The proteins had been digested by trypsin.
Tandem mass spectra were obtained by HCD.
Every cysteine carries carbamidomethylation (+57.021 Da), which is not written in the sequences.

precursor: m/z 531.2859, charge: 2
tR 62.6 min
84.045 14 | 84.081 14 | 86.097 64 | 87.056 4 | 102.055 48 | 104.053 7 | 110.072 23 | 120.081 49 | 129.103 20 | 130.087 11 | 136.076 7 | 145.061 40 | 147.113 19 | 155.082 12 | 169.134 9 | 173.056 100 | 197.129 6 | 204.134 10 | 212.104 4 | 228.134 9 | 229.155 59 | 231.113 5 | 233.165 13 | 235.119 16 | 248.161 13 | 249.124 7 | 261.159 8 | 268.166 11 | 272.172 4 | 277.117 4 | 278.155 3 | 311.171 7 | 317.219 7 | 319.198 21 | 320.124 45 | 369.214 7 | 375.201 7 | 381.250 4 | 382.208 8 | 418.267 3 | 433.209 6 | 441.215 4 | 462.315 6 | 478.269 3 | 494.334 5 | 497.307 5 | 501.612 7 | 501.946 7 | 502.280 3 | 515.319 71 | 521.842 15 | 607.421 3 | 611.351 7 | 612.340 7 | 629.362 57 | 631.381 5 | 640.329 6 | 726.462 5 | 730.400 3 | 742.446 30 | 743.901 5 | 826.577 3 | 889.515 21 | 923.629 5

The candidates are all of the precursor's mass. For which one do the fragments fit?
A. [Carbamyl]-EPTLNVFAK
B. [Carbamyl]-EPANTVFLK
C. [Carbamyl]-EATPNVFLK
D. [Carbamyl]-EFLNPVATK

Choice D ([Carbamyl]-EFLNPVATK).

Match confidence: 99%
Fragment assignments: {"E-H2O immonium": 84.045, "K-NH3 immonium": 84.081, "L/I immonium": 86.097, "N immonium": 87.056, "E immonium": 102.055, "F immonium": 120.081, "y1-H2O": 129.103, "y1-NH3": 130.087, "a1": 145.061, "y1": 147.113, "internal PV-CO": 169.134, "b1": 173.056, "internal PV": 197.129, "internal NP": 212.104, "internal LN": 228.134, "internal FL-CO": 233.165, "y2": 248.161, "internal FL": 261.159, "internal PVA": 268.166, "internal NPV": 311.171, "y3": 319.198, "b2": 320.124, "internal PVAT": 369.214, "internal FLN": 375.201, "internal NPVA": 382.208, "y4": 418.267, "b3": 433.209, "y5-H2O": 497.307, "y5": 515.319, "y6-H2O": 611.351, "y6-NH3": 612.340, "y6": 629.362, "y7": 742.446, "y8": 889.515}